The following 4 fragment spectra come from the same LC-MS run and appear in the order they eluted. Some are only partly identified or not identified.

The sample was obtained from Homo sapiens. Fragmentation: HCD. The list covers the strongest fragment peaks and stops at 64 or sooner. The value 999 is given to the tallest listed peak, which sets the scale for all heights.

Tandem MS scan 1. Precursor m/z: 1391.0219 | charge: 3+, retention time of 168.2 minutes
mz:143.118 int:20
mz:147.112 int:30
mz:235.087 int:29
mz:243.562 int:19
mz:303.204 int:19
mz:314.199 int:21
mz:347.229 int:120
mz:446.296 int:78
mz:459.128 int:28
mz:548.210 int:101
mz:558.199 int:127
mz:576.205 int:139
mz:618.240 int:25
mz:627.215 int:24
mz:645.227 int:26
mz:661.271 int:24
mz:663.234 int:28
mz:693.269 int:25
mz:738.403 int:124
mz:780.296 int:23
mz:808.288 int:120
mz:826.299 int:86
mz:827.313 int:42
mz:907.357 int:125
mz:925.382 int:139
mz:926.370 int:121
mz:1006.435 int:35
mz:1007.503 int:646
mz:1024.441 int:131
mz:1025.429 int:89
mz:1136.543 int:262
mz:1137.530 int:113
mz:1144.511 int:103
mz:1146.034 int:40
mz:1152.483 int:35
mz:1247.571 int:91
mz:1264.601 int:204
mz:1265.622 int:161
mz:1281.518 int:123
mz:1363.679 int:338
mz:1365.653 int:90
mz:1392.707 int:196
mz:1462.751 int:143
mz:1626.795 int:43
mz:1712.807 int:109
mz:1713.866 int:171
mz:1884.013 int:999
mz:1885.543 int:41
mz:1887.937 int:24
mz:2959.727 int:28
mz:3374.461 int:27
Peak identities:
- 1007.503: y(9)
- 1363.679: y(12)
- 1136.543: y(10)
- 1264.601: y(11)
- 1462.751: y(13)
- 738.403: y(6)
- 347.229: y(3)
- 1144.511: y(21)^2
- 1247.571: y(11)-NH3
- 446.296: y(4)
- 147.112: y(1)
Peptide: (ac)-IAVEGPSKAEIAFEDRKDGSC(cam)GVSYVVQEPGDYEVSIK
Reliability: 0.90
Chemical formula: C182H284N46O64S | Calculated monoisotopic mass: 4170.0103 Da | Species: Homo sapiens

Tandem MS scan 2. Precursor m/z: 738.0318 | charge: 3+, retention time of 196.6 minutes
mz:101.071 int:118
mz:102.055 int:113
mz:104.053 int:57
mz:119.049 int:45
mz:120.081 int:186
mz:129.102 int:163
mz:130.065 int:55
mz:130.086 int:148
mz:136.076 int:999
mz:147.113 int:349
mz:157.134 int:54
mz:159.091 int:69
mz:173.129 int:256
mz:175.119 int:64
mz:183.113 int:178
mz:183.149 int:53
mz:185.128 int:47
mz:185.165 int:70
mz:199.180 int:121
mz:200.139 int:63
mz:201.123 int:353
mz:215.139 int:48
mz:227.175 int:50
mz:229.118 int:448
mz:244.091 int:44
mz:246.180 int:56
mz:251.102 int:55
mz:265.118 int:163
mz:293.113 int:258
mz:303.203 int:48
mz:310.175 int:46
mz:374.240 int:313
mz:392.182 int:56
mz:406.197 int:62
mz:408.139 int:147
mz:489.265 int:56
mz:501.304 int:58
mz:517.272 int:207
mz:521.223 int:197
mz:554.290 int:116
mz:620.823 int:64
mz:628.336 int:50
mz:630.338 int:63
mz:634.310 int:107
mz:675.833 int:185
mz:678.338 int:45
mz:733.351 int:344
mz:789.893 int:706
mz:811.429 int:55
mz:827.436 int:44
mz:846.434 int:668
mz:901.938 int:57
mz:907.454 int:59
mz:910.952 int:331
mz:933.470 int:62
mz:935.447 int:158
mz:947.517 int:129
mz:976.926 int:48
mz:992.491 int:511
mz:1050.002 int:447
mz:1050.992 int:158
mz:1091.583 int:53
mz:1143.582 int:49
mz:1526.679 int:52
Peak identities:
- 136.076: imm(Y)
- 789.893: y(14)^2
- 846.434: y(15)^2
- 992.491: y(17)^2
- 229.118: b(2)
- 1050.002: y(18)^2
- 201.123: a(2)
- 147.113: y(1)
- 733.351: y(13)^2
- 910.952: y(16)^2
- 374.240: y(4)
- 293.113: int YE
- 521.223: b(4)
- 675.833: y(12)^2
- 265.118: int YE-CO
- 129.102: y(1)-H2O
- 130.086: y(1)-NH3
- 408.139: int DYE
- 199.180: int LI-CO
- 101.071: imm(Q)
- 554.290: y(10)^2
- 102.055: imm(E)
- 634.310: b(5)
- 406.197: int YEL
- 246.180: y(2)
- 392.182: b(3)
- 489.265: y(5)
- 227.175: int LI
- 303.203: y(3)
- 244.091: int DQ
Peptide: IDYELIDQDARDLYDAGVK
Reliability: 0.99
Chemical formula: C97H150N24O35 | Calculated monoisotopic mass: 2211.0695 Da | Species: Homo sapiens

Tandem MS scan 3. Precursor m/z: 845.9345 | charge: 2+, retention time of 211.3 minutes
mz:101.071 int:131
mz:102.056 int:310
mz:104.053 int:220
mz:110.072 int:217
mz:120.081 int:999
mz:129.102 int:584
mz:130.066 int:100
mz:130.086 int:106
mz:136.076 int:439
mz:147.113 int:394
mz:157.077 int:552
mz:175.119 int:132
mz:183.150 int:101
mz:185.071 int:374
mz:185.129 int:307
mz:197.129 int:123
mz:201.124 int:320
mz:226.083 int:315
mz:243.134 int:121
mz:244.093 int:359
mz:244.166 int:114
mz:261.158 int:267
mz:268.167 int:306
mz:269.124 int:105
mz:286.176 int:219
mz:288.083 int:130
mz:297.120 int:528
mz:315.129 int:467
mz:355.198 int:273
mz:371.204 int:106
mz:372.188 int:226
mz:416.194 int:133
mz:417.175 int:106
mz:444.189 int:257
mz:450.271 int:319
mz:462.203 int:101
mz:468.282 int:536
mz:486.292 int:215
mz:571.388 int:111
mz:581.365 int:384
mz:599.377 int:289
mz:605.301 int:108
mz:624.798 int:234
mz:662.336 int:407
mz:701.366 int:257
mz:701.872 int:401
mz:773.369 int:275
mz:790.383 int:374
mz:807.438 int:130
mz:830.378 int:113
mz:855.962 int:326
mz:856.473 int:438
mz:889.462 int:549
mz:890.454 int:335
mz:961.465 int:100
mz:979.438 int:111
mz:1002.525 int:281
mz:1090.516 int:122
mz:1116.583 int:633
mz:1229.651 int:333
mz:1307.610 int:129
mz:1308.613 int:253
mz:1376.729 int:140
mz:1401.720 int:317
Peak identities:
- 120.081: imm(F)
- 1116.583: y(9)
- 129.102: y(1)-H2O
- 889.462: y(7)
- 297.120: b(3)-H2O
- 315.129: b(3)
- 662.336: y(5)
- 147.113: y(1)
- 790.383: y(6)
- 244.093: b(2)
- 1229.651: y(10)
- 226.083: b(2)-H2O
- 102.056: a(1)
- 1002.525: y(8)
- 773.369: y(6)-NH3
- 261.158: y(2)
- 444.189: b(4)-H2O
- 372.188: y(3)-NH3
- 1376.729: y(11)
- 101.071: imm(Q)
- 130.086: y(1)-NH3
- 371.204: y(3)-H2O
- 462.203: b(4)
Peptide: ENAFLNLVQC(cam)IQNK
Reliability: 0.99
Chemical formula: C73H119N21O23S | Calculated monoisotopic mass: 1689.8508 Da | Species: Homo sapiens

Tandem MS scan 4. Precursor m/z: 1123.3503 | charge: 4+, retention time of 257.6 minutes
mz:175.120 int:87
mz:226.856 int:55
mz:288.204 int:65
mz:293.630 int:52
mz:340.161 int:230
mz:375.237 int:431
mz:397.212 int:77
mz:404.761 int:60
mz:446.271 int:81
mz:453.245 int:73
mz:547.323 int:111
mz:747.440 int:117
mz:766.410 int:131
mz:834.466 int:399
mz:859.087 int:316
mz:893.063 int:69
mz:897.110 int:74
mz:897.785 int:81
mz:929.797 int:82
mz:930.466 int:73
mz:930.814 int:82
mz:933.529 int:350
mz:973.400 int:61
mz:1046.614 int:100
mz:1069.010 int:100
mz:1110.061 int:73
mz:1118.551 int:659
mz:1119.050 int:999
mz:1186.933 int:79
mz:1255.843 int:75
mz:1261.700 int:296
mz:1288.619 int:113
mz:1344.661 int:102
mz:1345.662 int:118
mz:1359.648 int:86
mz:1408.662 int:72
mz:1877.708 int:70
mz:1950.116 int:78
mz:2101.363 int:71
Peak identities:
- 375.237: y(3)
- 834.466: y(8)
- 933.529: y(9)
- 747.440: y(7)
- 547.323: y(5)
- 1046.614: y(10)
- 175.120: y(1)
- 446.271: y(4)
- 288.204: y(2)
Peptide: (ac)-NEAIYDIC(cam)RRNLDIERPTYTNLNRLIGQIVSSITASLR
Reliability: 0.60